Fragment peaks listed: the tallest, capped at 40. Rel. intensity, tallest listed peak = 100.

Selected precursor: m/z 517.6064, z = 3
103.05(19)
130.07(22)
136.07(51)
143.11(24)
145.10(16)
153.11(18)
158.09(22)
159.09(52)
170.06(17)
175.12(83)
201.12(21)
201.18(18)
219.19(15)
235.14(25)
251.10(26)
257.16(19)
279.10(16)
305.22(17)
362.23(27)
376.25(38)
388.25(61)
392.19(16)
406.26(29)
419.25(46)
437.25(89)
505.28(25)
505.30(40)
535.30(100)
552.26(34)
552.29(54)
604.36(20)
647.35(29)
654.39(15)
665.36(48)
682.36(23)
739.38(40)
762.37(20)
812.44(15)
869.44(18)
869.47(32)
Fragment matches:
mz,ion
175.12,y1
437.25,y3
552.29,y4
665.36,y5
812.44,y6
869.44,y7
406.26,b1
535.30,b2
682.36,b3
739.38,b4
158.09,y1-NH3
257.16,y2-NH3
647.35,y5-H2O
654.39,a3
136.07,imm Y
Best candidate: [iTRAQ8plex]-TEFGFLDYVR (prob. 99%)
Monoisotopic mass: 1549.8083 Da | Precursor error: -7.1 ppm | Cleavages seen: 8 of 9 | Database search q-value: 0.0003 | Species: Felis catus | Measured neutral mass: 1549.797 Da | Residues whose order the peaks leave open: Y8-V9

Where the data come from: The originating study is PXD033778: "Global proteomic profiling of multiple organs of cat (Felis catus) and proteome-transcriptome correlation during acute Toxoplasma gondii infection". Sample origin: Felis catus. Sample details: time: 7 days post-infection. enzyme=trypsin. The mass spectrometer used for acquisition was TripleTOF 5600.